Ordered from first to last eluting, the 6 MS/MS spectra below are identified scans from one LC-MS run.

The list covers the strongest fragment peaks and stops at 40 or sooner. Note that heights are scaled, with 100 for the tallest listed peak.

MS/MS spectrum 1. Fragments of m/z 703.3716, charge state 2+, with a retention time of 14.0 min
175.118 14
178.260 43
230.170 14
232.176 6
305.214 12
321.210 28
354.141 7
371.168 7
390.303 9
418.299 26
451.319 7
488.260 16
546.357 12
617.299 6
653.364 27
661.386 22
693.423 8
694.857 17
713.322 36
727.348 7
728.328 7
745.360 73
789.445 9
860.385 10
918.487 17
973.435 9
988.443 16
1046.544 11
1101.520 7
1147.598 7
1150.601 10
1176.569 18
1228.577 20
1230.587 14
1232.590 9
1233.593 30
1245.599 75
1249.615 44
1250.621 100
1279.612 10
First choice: [TMTpro]-IQN[Deamidated]QEQQGR - 99%
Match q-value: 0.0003
Assignments: y6+ at 745.360, b1+ at 418.299, b3+ at 661.386, p-NH3++ at 694.857, b5+ at 918.487, y4+ at 488.260, y8+ at 988.443, y1+ at 175.118, b2+ at 546.357, intact tag at 305.214, b6+ at 1046.544, y7+ at 860.385, a1+ at 390.303, b4+ at 789.445, y6-NH3+ at 728.328, y6-H2O+ at 727.348, y5+ at 617.299

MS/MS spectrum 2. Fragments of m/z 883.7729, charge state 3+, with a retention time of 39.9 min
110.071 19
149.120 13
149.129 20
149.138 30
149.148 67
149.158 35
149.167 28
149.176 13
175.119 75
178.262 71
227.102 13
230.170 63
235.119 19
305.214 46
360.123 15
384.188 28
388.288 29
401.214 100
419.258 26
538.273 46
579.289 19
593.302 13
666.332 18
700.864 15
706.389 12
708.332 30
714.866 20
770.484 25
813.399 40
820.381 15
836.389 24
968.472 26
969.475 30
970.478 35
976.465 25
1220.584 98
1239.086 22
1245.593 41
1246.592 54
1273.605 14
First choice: [TMTpro]-NC[Carbamidomethyl]EQC[Carbamidomethyl]K[TMTpro]PFYFQHPER as its M+1 isotope - 99%
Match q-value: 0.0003
Assignments: y3+ at 401.214, y9+ at 1220.584, y1+ at 175.119, intact tag at 305.214, y4+ at 538.273, y6+ at 813.399, b3+ at 708.332, y3-NH3+ at 384.188, b1+ at 419.258, y7+ at 976.465, b4+ at 836.389, b6++ at 714.866, imm. H at 110.071, b2+ at 579.289, int HP at 235.119, y5+ at 666.332, int PFYFQH at 820.381, int PE at 227.102

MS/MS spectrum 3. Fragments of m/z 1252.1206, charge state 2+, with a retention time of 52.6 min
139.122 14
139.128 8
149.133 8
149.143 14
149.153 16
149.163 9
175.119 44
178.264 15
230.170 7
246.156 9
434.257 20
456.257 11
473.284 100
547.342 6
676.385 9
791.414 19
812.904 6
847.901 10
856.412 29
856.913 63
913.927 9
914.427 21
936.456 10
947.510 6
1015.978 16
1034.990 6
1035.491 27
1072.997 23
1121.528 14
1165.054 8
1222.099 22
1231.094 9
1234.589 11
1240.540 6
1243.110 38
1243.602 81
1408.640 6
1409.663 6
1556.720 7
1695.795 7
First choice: [TMTpro]-ELEDRFASEANGYQDNIAR as its M+1 isotope - 98%
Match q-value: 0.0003
Assignments: y4+ at 473.284, p-NH3++ M+1 at 1243.602, y15++ M+1 at 856.913, y1+ at 175.119, p-NH3++ at 1243.110, y15++ at 856.412, y18++ M+1 at 1035.491, y16++ M+1 at 914.427, b1+ at 434.257, b4+ at 791.414, y10+ at 1121.528, y4-NH3+ at 456.257, y8+ at 936.456, y15-NH3++ at 847.901, y2+ at 246.156, b3+ at 676.385, y16++ at 913.927, b2+ at 547.342, y18++ at 1034.990, b5+ at 947.510, y13+ at 1408.640

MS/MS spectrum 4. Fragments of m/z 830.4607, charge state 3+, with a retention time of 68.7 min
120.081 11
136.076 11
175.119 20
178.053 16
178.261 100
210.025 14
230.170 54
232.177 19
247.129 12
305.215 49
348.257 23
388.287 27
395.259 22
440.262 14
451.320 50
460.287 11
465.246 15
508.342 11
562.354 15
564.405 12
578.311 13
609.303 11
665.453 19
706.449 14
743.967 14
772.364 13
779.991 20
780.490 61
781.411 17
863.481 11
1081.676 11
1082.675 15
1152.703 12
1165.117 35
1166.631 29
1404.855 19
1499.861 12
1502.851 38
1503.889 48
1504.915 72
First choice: [TMTpro]-C[Carbamidomethyl]GSYLEK[TMTpro]DFDTLK[TMTpro] as its M+1 isotope - 99%
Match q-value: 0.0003
Assignments: y1+ at 451.320, intact tag at 305.215, y3+ at 665.453, b8++ at 781.411, b1+ at 465.246, b4+ at 772.364, y2+ at 564.405, b3+ at 609.303, imm. Y at 136.076, imm. F at 120.081

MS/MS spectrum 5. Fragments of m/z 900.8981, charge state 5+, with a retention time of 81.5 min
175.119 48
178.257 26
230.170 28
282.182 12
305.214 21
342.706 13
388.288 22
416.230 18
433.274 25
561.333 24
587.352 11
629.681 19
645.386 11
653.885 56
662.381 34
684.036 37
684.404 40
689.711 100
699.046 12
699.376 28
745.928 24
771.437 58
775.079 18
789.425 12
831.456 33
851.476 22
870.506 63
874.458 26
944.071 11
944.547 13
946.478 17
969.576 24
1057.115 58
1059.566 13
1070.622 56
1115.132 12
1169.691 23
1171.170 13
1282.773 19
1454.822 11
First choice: [TMTpro]-QQTPDK[TMTpro]PSPNM[Oxidation]FYIDPEK[TMTpro]GDIVTVVSPALLDR as its M+1 isotope - 98%
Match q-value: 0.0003
Assignments: y8+ at 870.506, y7+ at 771.437, y17++ at 1057.115, b6++ at 653.885, y10+ at 1070.622, y1+ at 175.119, y6+ at 684.404, b3+ at 662.381, int PEK[TMTpro]GD at 831.456, b5+ at 874.458, b1+ at 433.274, y9+ at 969.576, b8++ at 745.928, b2+ at 561.333, y11+ at 1169.691, b10++ at 851.476, intact tag at 305.214, y12+ at 1282.773, y6++ at 342.706, y19++ at 1171.170, int PAL at 282.182, y14+ at 1454.822, y15++ at 944.071, int PDK[TMTpro] at 645.386, y5+ at 587.352

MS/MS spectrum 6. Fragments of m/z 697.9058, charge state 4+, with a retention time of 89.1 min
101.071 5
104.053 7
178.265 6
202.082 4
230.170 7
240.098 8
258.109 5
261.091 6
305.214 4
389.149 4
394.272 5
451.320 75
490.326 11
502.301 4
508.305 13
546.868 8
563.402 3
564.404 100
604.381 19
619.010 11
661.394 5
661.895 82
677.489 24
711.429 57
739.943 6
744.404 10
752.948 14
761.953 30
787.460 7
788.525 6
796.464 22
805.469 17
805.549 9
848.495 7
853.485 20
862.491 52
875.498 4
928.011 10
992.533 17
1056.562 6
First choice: [TMTpro]-K[TMTpro]LELDDVTSNMEQIIK[TMTpro] - 99%
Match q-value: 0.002
Assignments: y2+ at 564.404, b6++ at 661.895, y1+ at 451.320, b7++ at 711.429, b10++ at 862.491, b8++ at 761.953, y3+ at 677.489, b9-H2O++ at 796.464, b10-H2O++ at 853.485, b5++ at 604.381, b9++ at 805.469, b12++ at 992.533, b8-H2O++ at 752.948, b3++ at 490.326, b11++ at 928.011, y4+ at 805.549, b4++ at 546.868, int EQ-H2O at 240.098, imm. M at 104.053, b13++ at 1056.562, y4-NH3+ at 788.525, int ME at 261.091, imm. Q at 101.071, int EQ at 258.109, int SN at 202.082, intact tag at 305.214, int MEQ at 389.149

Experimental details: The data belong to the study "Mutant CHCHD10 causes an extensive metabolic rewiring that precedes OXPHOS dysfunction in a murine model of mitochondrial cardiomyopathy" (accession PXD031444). The sample is from Mus musculus. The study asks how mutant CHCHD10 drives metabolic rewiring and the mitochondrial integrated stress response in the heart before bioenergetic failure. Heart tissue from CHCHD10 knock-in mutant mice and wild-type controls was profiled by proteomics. Conditions of this sample: material: heart. The sample was digested using trypsin. Instrument: Orbitrap Fusion Lumos; fragmentation: HCD.